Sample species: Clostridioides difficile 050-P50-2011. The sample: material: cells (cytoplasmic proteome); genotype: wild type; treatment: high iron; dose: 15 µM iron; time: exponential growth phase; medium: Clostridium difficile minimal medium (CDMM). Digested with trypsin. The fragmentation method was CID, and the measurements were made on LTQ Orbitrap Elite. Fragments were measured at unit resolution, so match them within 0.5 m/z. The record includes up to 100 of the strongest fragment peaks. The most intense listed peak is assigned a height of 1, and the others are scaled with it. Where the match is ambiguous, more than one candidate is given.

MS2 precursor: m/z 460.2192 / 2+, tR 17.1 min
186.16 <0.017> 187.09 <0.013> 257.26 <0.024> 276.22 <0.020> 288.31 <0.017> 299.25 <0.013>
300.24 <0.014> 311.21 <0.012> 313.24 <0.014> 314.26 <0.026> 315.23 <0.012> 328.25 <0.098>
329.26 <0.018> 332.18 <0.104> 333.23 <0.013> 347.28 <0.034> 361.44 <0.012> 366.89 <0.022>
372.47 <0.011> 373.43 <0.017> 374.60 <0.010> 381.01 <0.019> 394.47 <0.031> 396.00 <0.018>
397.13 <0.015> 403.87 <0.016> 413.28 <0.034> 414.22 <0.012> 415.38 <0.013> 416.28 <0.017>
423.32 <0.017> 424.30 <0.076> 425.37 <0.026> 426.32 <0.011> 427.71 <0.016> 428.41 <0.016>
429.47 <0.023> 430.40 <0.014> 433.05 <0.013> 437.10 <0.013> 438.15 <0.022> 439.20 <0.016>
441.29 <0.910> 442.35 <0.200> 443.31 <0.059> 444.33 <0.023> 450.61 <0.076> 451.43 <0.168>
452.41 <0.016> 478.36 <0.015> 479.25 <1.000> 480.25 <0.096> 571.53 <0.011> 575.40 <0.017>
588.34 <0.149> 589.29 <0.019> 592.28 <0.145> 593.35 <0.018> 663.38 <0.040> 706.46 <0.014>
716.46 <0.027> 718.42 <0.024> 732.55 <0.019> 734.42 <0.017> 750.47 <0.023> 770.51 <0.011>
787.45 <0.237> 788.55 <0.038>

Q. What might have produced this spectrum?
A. GQAAIM[+15.9949]QAN (confidence 0.99)

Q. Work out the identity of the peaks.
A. 257.26 b3; 314.26 y3-H2O; 328.25 b4; 332.18 y3; 413.28 a5; 424.30 b5-NH3; 425.37 b5-NH3 isotope; 441.29 b5; 442.35 b5 isotope; 451.43 parent-H2O++; 479.25 y4; 480.25 y4 isotope; 588.34 b6; 589.29 b6 isotope; 592.28 y5; 593.35 y5 isotope; 663.38 y6; 716.46 b7; 787.45 b8; 788.55 b8 isotope

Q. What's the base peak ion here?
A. m/z 479.25 is labelled y4, which refers to the last 4 residues (MQAN), charge 1+.

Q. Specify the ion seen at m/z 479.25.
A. That peak, m/z 479.25, is y4: the last 4 residues (MQAN), charge 1+.

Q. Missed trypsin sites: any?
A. Count: 0.

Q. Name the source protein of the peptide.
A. Transporter, Major Facilitator Superfamily (MFS) (dtpT_2, A0AB74R4Q3), residues 54 to 62 (not unique: other genes encoding it, 3).